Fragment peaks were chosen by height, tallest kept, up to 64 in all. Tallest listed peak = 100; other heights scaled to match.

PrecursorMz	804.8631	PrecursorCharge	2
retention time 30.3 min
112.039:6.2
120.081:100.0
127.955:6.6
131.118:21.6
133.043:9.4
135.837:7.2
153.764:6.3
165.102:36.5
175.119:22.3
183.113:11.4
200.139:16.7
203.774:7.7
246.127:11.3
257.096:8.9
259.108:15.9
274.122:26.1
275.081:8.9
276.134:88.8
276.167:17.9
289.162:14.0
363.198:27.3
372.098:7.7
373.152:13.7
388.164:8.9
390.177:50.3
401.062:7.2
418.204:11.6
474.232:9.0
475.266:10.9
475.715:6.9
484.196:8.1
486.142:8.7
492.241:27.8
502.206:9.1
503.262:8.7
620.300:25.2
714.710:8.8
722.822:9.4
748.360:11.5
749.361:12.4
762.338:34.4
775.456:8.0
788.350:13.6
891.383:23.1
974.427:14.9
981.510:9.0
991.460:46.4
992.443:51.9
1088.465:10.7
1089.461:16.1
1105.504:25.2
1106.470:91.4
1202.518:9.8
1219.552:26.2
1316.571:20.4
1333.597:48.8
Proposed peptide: FQNINTENTEENR
Estimated confidence: 0.99
Mods: none
Chemical formula: C65H101N21O27
Calculated monoisotopic mass: 1607.7176 Da
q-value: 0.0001
Species: Sparus aurata
Residues whose order the peaks leave open: F1-Q2, N5-T6, N8-E10
Assignments:
120.081,imm. F
175.119,y1
259.108,b2-NH3
276.134,b2
289.162,y2
373.152,b3-NH3
390.177,b3
418.204,y3
475.266,a4
503.262,b4
722.822,y12-NH3++
762.338,y6
891.383,y7
1088.465,y9-H2O
1106.470,y9
1219.552,y10
1316.571,y11-NH3
1333.597,y11

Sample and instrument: The material is from Sparus aurata. Recorded for this sample: material: liver; trial: overcrowding; time: 54 days. Proteolysis was carried out with trypsin. Tandem mass spectra were obtained on Q Exactive.